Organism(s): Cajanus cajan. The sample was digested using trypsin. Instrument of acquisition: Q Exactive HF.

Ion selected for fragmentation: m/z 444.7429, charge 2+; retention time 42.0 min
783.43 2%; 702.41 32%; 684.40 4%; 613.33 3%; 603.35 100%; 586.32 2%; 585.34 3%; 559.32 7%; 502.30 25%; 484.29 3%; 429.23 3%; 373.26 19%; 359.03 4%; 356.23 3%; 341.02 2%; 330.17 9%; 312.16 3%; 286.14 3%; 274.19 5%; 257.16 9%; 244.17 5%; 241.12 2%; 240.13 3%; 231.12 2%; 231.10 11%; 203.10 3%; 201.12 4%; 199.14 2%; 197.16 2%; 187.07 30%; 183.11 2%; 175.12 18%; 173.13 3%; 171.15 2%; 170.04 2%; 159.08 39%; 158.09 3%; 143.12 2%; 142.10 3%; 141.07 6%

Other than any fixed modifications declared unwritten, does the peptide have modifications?
Negative.

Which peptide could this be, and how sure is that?
DAVTEVVR
Posterior probability: 0.99

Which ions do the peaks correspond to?
* 175.12 = y1+
* 274.19 = y2+
* 373.26 = y3+
* 502.30 = y4+
* 603.35 = y5+
* 702.41 = y6+
* 187.07 = b2+
* 286.14 = b3+
* 158.09 = y1-NH3+
* 257.16 = y2-NH3+
* 356.23 = y3-NH3+
* 484.29 = y4-H2O+
* 585.34 = y5-H2O+
* 586.32 = y5-NH3+
* 684.40 = y6-H2O+
* 159.08 = a2+
* 171.15 = int(VV-CO)
* 173.13 = int(VT-CO)
* 183.11 = int(VT-H2O)
* 199.14 = int(VV)
* 201.12 = int(VT)
* 203.10 = int(TE-CO)
* 231.10 = int(TE)
* 312.16 = int(VTE-H2O)
* 330.17 = int(VTE)
* 429.23 = int(VTEV)

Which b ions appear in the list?
b2 and b3.

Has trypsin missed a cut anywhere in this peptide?
There are none.

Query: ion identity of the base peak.
m/z: 603.35 | Ion: y5+ | Description: the last 5 residues (TEVVR), charge 1+

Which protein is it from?
NADP-dependent glyceraldehyde-3-phosphate dehydrogenase (KK1_038102, A0A151RDE3), residues 110 to 117 (not unique: other genes encoding it, 1).